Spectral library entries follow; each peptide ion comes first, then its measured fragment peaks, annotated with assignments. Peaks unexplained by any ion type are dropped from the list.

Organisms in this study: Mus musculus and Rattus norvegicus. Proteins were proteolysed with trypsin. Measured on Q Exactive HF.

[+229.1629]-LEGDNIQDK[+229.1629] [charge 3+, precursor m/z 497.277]
-----
1) 230.1686,"100" [intact tag]
2) 758.3832,"86" [b5]
3) 491.2993,"60" [y2]
4) 644.3414,"58" [b4]
5) 376.2731,"57" [y1]
6) 619.3577,"46" [y3]
7) 343.2520,"27" [b1]
8) 602.3307,"27" [y3-17]
9) 472.2936,"26" [b2]
10) 315.2575,"14" [a1]
11) 529.3151,"14" [b3]
12) 871.4681,"10" [b6]
13) 301.1768,"9" [y3-18^2]
14) 730.3898,"9" [a5]
15) 444.2984,"5" [a2]
16) 740.3696,"5" [b5-18]
17) 601.3471,"5" [y3-18]
18) 741.3636,"4" [b5-17]
19) 843.4724,"4" [a6]
20) 228.1330,"3" [int. NI]
21) 511.3044,"2" [b3-18]
22) 173.0546,"2" [int. GD]
-----
How sure: 0.99

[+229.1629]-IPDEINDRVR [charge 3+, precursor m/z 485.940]
-----
1) 230.1688,"100" [intact tag]
2) 343.2522,"57" [b1]
3) 684.3729,"50" [b4]
4) 175.1181,"42" [y1]
5) 555.3308,"40" [b3]
6) 451.2440,"39" [y7^2]
7) 315.2574,"33" [a1]
8) 557.2841,"25" [y9^2]
9) 386.7225,"16" [y6^2]
10) 642.3255,"15" [y5-17]
11) 342.1271,"14" [int. PDE]
12) 213.0856,"11" [int. PD]
13) 215.6465,"11" [y3^2]
14) 158.0915,"10" [y1-17]
15) 112.0866,"9" [immonium R-17]
16) 274.1859,"9" [y2]
17) 185.0913,"7" [int. PD-28]
18) 245.0753,"7" [int. DE]
19) 591.8159,"6" [b8^2]
20) 480.2684,"6" [precursor-17^3]
21) 442.2372,"6" [y7-18^2]
22) 413.2599,"3" [y3-17]
23) 157.1076,"3" [y1-18]
24) 230.0761,"2" [int. ND]
25) 257.1591,"2" [y2-17]
26) 755.4088,"2" [y6-17]
27) 430.2849,"2" [y3]
28) 273.1602,"2" [y4^2]
29) 528.2852,"2" [y4-17]
30) 548.7717,"2" [y9-17^2]
31) 656.3732,"2" [a4]
32) 217.0804,"2" [int. DE-28]
-----
How sure: 0.99

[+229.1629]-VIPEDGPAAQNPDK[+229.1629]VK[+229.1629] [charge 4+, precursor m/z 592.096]
-----
1) 442.3198,"100" [b2]
2) 230.1687,"86" [intact tag]
3) 522.8415,"83" [y5^2]
4) 329.2364,"61" [b1]
5) 840.4620,"61" [b6]
6) 579.8631,"33" [y6^2]
7) 679.4096,"29" [y8^2]
8) 301.2415,"26" [a1]
9) 376.2734,"26" [y1]
10) 416.8020,"23" [y3^2]
11) 643.8914,"23" [y7^2]
12) 783.4391,"20" [b5]
13) 635.3782,"17" [y7-17^2]
14) 822.4513,"14" [b6-18]
15) 668.4138,"14" [b4]
16) 715.4297,"13" [y9^2+i]
17) 342.1275,"12" [int. PED]
18) 475.3414,"11" [y2]
19) 714.9259,"11" [y9^2]
20) 414.3253,"9" [a2]
21) 474.3158,"7" [y4^2]
22) 169.0960,"6" [int. PA]
23) 141.1013,"6" [int. PA-28]
24) 227.1009,"6" [int. PE]
25) 155.0803,"5" [int. GP]
26) 763.4548,"5" [y10^2]
27) 571.3509,"5" [y6-17^2]
28) 509.3050,"5" [y10^3]
29) 634.8867,"5" [y7-18^2]
30) 570.3423,"5" [int. PDK[+229.1629]]
31) 226.1170,"4" [int. GPA]
32) 990.5412,"4" [b8-18]
33) 765.4303,"3" [b5-18]
34) 1079.5867,"3" [b9]
35) 200.1016,"3" [int. AQ]
36) 1008.5486,"3" [b8]
37) 399.1491,"3" [int. PEDG]
38) 706.4147,"2" [y9-17^2]
-----
How sure: 0.99

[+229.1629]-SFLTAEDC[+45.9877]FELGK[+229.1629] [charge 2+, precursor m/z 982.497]
-----
1) 230.1687,"100" [intact tag]
2) 317.2001,"51" [b1]
3) 464.2676,"42" [b2]
4) 577.3513,"37" [b3]
5) 436.2729,"31" [a2]
6) 993.5029,"25" [b7]
7) 433.2941,"25" [y2]
8) 678.3983,"24" [b4]
9) 289.2057,"22" [a1]
10) 973.4880,"21" [precursor-18^2]
11) 1387.6453,"21" [y10]
12) 376.2726,"20" [y1]
13) 546.3778,"20" [y3]
14) 120.0803,"20" [immonium F]
15) 971.4833,"20" [y6]
16) 1418.6121,"16" [b10]
17) 878.4750,"15" [b6]
18) 749.4317,"15" [b5]
19) 1500.7123,"12" [y11]
20) 1286.5901,"12" [y9]
21) 675.4197,"11" [y4]
22) 549.3562,"10" [a3]
23) 1086.5077,"10" [y7]
24) 1215.5493,"8" [y8]
25) 822.4882,"8" [y5]
26) 1531.6884,"8" [b11]
27) 1142.4908,"5" [b8]
28) 660.3877,"4" [b4-18]
29) 850.4867,"3" [a6]
30) 245.0742,"3" [int. ED]
31) 316.1112,"3" [int. AED]
32) 215.1367,"2" [int. LT]
33) 173.0914,"2" [int. TA]
-----
How sure: 0.99

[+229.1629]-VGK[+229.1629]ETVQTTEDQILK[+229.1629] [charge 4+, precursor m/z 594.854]
-----
1) 489.3566,"100" [y2]
2) 376.2730,"60" [y1]
3) 230.1686,"39" [intact tag]
4) 600.8675,"30" [b7^2]
5) 536.8389,"28" [b6^2]
6) 487.3046,"27" [b5^2]
7) 823.9487,"26" [b11^2]
8) 887.9780,"21" [b12^2]
9) 602.4400,"19" [y3]
10) 436.7809,"18" [b4^2]
11) 651.3909,"15" [b8^2]
12) 766.4355,"13" [b10^2]
13) 701.9146,"10" [b9^2]
14) 692.9095,"10" [b9-18^2]
15) 244.0911,"8" [int. DQ]
16) 642.8856,"6" [b8-18^2+i]
17) 329.2361,"6" [b1]
18) 478.2997,"6" [b5-18^2]
19) 642.3846,"5" [b8-18^2]
20) 203.1012,"5" [int. TT]
21) 301.2414,"5" [a1]
22) 372.2601,"4" [b3^2]
23) 713.4709,"4" [y4-17]
24) 386.2578,"4" [b2]
25) 185.0910,"4" [int. TT-18]
26) 757.4306,"3" [b10-18^2]
27) 231.0957,"3" [int. ET]
28) 730.4991,"3" [y4]
29) 845.5210,"3" [y5]
30) 358.2625,"3" [a2]
31) 346.1212,"3" [int. TED]
-----
How sure: 0.99